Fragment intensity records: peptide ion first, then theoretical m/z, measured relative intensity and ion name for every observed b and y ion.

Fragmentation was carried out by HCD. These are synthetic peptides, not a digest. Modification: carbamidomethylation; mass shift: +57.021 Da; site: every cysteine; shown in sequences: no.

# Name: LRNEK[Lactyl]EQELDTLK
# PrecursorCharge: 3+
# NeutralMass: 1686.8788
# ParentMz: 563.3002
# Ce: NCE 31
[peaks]
147.113 100 y1
260.197 23 y2
295.181 1 y5^2
357.201 44 b5^2
361.245 37 y3
421.722 34 b6^2
476.271 37 y4
485.751 15 b7^2
513.278 69 b4
550.273 15 b8^2
589.356 71 y5
664.328 6 b10^2
709.854 4 y11^2
713.394 59 b5
718.398 85 y6
787.905 21 y12^2
842.437 54 b6
846.457 41 y7
970.495 9 b7
975.499 35 y8
1099.538 3 b8
1175.615 1 y9
1212.622 2 b9
//

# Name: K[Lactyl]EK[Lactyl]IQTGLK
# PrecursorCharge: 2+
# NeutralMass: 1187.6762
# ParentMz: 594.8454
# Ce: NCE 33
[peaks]
147.113 26 y1
260.197 6 y2
317.218 17 y3
322.187 1 b4^2
330.166 35 b2
418.266 29 y4
430.266 2 y7^2
436.740 1 b6^2
465.251 2 b7^2
530.282 42 b3
546.325 29 y5
643.366 9 b4
659.409 44 y6
771.425 1 b5
859.525 100 y7
872.472 2 b6
929.494 3 b7
988.567 46 y8
1042.578 1 b8
//

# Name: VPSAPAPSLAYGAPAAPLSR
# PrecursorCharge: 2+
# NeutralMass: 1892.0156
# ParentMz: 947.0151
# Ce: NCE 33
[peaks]
175.119 10 y1
197.128 58 b2
262.151 2 y2
284.160 16 b3
355.198 29 b4
375.235 1 y3
452.250 6 b5
472.288 24 y4
523.287 15 b6
543.325 6 y5
614.362 2 y6
620.340 1 b7
685.875 12 y14^2
711.415 59 y7
721.394 6 y15^2
769.920 11 y16^2
782.452 11 y8
805.438 5 y17^2
820.456 1 b9
839.473 51 y9
897.481 10 y19^2
1002.537 46 y10
1073.574 49 y11
1182.615 2 b13
1186.658 14 y12
1273.690 12 y13
1370.743 100 y14
1421.742 2 b16
1441.780 17 y15
1538.833 85 y16
1609.870 4 y17
1696.902 15 y18
//

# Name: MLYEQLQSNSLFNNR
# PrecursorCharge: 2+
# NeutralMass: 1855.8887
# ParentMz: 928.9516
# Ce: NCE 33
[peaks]
175.119 31 y1
245.132 70 b2
289.162 10 y2
403.205 28 y3
408.195 24 b3
537.238 12 b4
550.273 43 y4
663.357 27 y5
750.389 33 y6
864.432 28 y7
951.464 100 y8
1079.523 94 y9
1192.607 69 y10
1320.666 41 y11
1449.708 23 y12
//

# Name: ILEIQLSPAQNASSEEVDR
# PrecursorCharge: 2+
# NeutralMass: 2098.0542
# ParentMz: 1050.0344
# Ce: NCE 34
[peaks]
175.119 100 y1
227.175 19 b2
290.146 6 y2
356.218 28 b3
518.257 10 y4
1302.592 72 y12
1389.624 37 y13
//

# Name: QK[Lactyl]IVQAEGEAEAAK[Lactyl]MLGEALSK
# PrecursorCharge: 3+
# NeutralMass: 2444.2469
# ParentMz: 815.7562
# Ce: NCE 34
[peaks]
147.113 19 y1
234.145 67 y2
329.182 23 b2
335.200 7 b5^2
347.229 33 y3
370.719 14 b6^2
418.266 37 y4
435.240 21 b7^2
442.266 23 b3
463.751 23 b8^2
524.789 9 y9^2
528.272 20 b9^2
541.334 27 b4
547.309 21 y5
563.791 26 b10^2
604.330 100 y6
628.312 12 b11^2
663.830 11 b12^2
669.393 32 b5
717.414 62 y7
740.430 43 b6
799.407 3 b14^2
848.455 83 y8
869.473 43 b7
926.494 19 b8
1048.571 49 y9
1055.537 26 b9
1119.608 45 y10
1126.574 7 b10
1190.645 30 y11
1255.616 10 b11
1319.688 16 y12
1326.654 10 b12
1390.725 11 y13
1397.691 23 b13
//